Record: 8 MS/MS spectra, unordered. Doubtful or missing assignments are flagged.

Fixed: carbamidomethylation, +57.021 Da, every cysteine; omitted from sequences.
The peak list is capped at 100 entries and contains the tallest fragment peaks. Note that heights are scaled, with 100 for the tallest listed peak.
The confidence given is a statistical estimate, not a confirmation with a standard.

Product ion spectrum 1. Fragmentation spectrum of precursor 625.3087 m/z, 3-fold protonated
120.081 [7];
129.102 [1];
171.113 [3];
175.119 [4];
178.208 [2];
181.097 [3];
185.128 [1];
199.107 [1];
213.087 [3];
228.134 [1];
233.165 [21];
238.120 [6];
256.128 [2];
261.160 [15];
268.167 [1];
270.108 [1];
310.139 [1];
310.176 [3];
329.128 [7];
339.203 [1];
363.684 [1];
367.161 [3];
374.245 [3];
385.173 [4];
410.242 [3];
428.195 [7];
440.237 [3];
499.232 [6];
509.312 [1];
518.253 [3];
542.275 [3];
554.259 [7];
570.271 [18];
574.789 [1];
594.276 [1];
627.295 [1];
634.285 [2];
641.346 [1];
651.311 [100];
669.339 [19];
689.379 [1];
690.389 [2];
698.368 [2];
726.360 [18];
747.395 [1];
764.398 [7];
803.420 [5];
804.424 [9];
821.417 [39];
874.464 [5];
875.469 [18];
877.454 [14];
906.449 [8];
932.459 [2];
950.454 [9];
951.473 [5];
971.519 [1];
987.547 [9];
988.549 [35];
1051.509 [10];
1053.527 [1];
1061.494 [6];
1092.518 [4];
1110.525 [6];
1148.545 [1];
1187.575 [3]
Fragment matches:
* 175.12 = y1
* 554.26 = y4
* 651.31 = y5
* 764.40 = y6
* 821.42 = y7
* 950.45 = y8
* 1051.51 = y9
* 1148.55 = y10
* 574.79 = y10²⁺
* 329.13 = b3
* 428.20 = b4
* 499.23 = b5
* 570.27 = b6
* 669.34 = b7
* 726.36 = b8
* 1110.53 = b12
* 634.29 = y5-NH3
* 932.46 = y8-H2O
* 1187.58 = y11-H2O
* 906.45 = b10-H2O
* 1092.52 = b12-H2O
* 542.28 = a6
* 641.35 = a7
* 698.37 = a8
* 171.11 = int(AV)
* 181.10 = int(PT-H2O)
* 199.11 = int(PT)
* 213.09 = int(PD)
* 228.13 = int(AVG)
* 238.12 = int(GPT-H2O)
* 256.13 = int(GPT)
* 268.17 = int(PAV)
* 339.20 = int(PAVA)
* 385.17 = int(GPTE)
* 410.24 = int(PAVAA)
Interpretation: CPAVAAVGPTEGLPDYTR
Est. probability: 99%

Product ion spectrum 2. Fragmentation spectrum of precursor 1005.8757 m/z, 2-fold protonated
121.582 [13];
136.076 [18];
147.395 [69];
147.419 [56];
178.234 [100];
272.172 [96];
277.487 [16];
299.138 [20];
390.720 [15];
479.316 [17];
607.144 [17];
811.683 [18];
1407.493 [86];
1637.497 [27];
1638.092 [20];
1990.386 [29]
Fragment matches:
* 272.17 = y2
* 1407.49 = y11
* 299.14 = a2
* 136.08 = imm(Y)
Interpretation: YYNYPACEECNCDPR
Est. probability: 60%

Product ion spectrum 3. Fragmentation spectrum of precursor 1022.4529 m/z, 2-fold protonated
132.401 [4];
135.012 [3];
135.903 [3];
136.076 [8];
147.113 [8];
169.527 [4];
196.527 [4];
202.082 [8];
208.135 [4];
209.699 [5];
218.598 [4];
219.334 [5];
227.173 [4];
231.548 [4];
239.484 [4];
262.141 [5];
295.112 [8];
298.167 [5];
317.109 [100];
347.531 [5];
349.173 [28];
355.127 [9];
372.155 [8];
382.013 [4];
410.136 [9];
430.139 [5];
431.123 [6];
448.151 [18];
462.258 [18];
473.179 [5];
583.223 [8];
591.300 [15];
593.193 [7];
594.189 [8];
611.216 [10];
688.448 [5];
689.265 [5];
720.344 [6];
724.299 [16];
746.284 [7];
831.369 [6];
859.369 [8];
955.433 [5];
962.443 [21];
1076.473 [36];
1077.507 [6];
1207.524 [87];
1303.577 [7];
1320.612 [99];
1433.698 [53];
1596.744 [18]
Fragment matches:
* 147.11 = y1
* 262.14 = y2
* 349.17 = y3
* 462.26 = y4
* 591.30 = y5
* 720.34 = y6
* 962.44 = y8
* 1207.52 = y10
* 1320.61 = y11
* 1433.70 = y12
* 202.08 = b2
* 317.11 = b3
* 448.15 = b4
* 611.22 = b5
* 724.30 = b6
* 831.37 = y7-NH3
* 1303.58 = y11-NH3
* 430.14 = b4-H2O
* 431.12 = b4-NH3
* 594.19 = b5-NH3
* 583.22 = a5
* 295.11 = int(MY)
* 372.16 = int(NQE)
* 410.14 = int(DMY)
* 136.08 = imm(Y)
Interpretation: SNDMYIIMNNQEEISDK
Est. probability: 99%

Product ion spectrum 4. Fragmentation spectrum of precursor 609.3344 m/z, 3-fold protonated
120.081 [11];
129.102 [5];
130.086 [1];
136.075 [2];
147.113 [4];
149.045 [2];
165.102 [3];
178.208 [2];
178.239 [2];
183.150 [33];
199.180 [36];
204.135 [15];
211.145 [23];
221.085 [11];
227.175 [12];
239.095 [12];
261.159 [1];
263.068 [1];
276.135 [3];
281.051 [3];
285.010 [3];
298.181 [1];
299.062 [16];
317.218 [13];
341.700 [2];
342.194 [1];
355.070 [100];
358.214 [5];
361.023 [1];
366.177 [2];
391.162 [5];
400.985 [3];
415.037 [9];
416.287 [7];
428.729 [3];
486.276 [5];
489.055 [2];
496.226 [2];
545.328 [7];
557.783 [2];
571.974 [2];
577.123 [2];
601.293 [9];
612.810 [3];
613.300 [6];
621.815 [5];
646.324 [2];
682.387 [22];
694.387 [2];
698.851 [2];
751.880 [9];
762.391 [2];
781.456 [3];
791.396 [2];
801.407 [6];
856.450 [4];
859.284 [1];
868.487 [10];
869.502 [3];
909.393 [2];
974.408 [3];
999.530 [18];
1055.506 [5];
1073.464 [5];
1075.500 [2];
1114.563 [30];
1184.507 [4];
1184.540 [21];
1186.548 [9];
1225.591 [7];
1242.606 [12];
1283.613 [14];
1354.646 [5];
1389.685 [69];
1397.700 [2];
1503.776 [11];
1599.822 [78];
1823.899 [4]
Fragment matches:
* 147.11 = y1
* 204.14 = y2
* 317.22 = y3
* 416.29 = y4
* 545.33 = y5
* 682.39 = y6
* 341.70 = y6²⁺
* 781.46 = y7
* 868.49 = y8
* 999.53 = y9
* 1114.56 = y10
* 557.78 = y10²⁺
* 1242.61 = y11
* 621.82 = y11²⁺
* 1389.69 = y12
* 751.88 = y13²⁺
* 1599.82 = y14
* 227.18 = b2
* 129.10 = y1-H2O
* 130.09 = y1-NH3
* 1225.59 = y11-NH3
* 612.81 = y11-H2O²⁺
* 613.30 = y11-NH3²⁺
* 199.18 = a2
* 183.15 = int(LP-CO)
* 211.15 = int(LP)
* 261.16 = int(LF)
* 276.14 = int(FQ)
* 358.21 = int(PLF)
* 366.18 = int(VHE)
* 391.16 = int(FQD)
* 120.08 = imm(F)
Interpretation: ILPLFQDMSVHEVLGK
Est. probability: 99%

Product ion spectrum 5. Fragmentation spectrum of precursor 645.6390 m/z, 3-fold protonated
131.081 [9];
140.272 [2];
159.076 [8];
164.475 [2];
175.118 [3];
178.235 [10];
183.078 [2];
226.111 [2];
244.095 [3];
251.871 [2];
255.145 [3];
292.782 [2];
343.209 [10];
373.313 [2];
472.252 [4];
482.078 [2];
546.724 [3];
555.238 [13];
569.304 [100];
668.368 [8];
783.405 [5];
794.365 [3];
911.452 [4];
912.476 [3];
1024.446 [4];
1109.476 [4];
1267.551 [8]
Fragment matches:
* 175.12 = y1
* 343.21 = y3
* 472.25 = y4
* 569.30 = y5
* 668.37 = y6
* 783.41 = y7
* 911.45 = y8
* 159.08 = b2
* 794.37 = b7
* 1024.45 = b9
* 1267.55 = b11
* 255.15 = y2-NH3
* 131.08 = a2
* 244.10 = int(QD)
Interpretation: SAPIHCQTEQDVPEAPR
Est. probability: 99%

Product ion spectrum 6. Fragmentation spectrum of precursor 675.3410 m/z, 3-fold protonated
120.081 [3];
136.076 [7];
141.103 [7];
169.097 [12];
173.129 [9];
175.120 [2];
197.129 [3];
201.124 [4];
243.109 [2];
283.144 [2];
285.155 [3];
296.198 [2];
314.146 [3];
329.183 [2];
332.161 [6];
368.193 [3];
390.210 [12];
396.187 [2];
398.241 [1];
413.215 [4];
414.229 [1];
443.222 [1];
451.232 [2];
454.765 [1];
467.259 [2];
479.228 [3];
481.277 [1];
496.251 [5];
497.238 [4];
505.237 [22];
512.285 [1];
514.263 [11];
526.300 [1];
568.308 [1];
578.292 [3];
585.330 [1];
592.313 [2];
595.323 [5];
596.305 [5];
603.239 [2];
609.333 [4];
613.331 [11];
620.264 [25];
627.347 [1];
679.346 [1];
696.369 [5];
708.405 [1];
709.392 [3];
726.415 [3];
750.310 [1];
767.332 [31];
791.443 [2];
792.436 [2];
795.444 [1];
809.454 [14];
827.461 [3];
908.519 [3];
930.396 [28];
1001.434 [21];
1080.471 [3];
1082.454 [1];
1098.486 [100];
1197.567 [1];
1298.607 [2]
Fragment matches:
* 175.12 = y1
* 390.21 = y3
* 505.24 = y4
* 201.12 = b2
* 329.18 = b3
* 443.22 = b4
* 514.26 = b5
* 613.33 = b6
* 726.42 = b7
* 827.46 = b8
* 1080.47 = y9-NH3
* 496.25 = b5-H2O
* 497.24 = b5-NH3
* 595.32 = b6-H2O
* 596.31 = b6-NH3
* 708.41 = b7-H2O
* 709.39 = b7-NH3
* 809.45 = b8-H2O
* 908.52 = b9-H2O
* 173.13 = a2
* 285.16 = int(NAV)
* 314.15 = int(QNA)
* 332.16 = int(PAY)
* 398.24 = int(NAVI)
* 413.22 = int(VQNA)
* 479.23 = int(PAYF)
* 120.08 = imm(F)
* 136.08 = imm(Y)
Interpretation: TVQNAVITVPAYFNDSQR at M+1
Est. probability: 90%

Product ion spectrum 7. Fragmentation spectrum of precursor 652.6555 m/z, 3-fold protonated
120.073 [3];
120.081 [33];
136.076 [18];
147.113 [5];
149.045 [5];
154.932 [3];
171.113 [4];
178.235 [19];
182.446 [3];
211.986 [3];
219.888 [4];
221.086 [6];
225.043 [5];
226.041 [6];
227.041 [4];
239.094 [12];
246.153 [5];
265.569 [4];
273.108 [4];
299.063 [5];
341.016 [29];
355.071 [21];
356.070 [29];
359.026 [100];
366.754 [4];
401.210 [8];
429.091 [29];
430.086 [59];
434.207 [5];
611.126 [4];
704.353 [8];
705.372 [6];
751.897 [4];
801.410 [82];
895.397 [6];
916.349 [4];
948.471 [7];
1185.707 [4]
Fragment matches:
* 246.15 = y2
* 704.35 = y6
* 801.41 = y7
* 401.21 = y7²⁺
* 948.47 = y8
* 895.40 = b7
* 120.08 = imm(F)
* 136.08 = imm(Y)
Interpretation: ITNQQM(ox)YLFPSLEEAR
Est. probability: 90%

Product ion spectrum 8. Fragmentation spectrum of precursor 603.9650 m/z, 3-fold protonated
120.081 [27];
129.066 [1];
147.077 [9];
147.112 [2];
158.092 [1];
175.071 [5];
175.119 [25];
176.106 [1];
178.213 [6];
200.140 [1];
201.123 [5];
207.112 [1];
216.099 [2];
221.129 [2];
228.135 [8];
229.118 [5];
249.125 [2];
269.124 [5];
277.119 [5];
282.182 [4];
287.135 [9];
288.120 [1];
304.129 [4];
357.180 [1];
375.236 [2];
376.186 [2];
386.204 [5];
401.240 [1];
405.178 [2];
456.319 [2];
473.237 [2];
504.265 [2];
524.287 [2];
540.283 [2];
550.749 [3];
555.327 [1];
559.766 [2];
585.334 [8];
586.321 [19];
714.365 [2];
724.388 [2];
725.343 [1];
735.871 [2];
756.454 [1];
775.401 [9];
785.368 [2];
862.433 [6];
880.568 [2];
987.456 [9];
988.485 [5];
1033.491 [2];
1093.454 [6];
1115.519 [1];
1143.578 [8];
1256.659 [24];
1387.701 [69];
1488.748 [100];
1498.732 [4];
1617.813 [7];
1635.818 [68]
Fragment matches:
* 175.12 = y1
* 375.24 = y3
* 775.40 = y7
* 1143.58 = y10
* 1256.66 = y11
* 1387.70 = y12
* 1488.75 = y13
* 1635.82 = y14
* 175.07 = b2
* 158.09 = y1-NH3
* 585.33 = y5-H2O
* 586.32 = y5-NH3
* 735.87 = y13-H2O²⁺
* 1617.81 = y14-H2O
* 304.13 = b3-H2O
* 405.18 = b4-H2O
* 147.08 = a2
* 201.12 = int(LS)
* 221.13 = int(FT-CO)
* 229.12 = int(VE)
* 249.13 = int(FT)
* 120.08 = imm(F)
Interpretation: SSFTMIRPDGDVELSR
Est. probability: 99%

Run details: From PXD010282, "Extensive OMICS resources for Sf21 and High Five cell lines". Species in the dataset: Spodoptera frugiperda and Trichoplusia ni. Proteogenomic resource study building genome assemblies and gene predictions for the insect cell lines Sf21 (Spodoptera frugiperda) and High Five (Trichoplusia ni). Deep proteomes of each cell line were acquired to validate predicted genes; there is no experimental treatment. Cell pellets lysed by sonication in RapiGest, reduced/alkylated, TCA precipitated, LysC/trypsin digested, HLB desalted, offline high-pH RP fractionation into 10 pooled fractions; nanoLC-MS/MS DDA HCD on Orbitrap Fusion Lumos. Enzyme: trypsin. Multiply charged fragments may be listed at their singly charged m/z, since the data were charge-deconvoluted.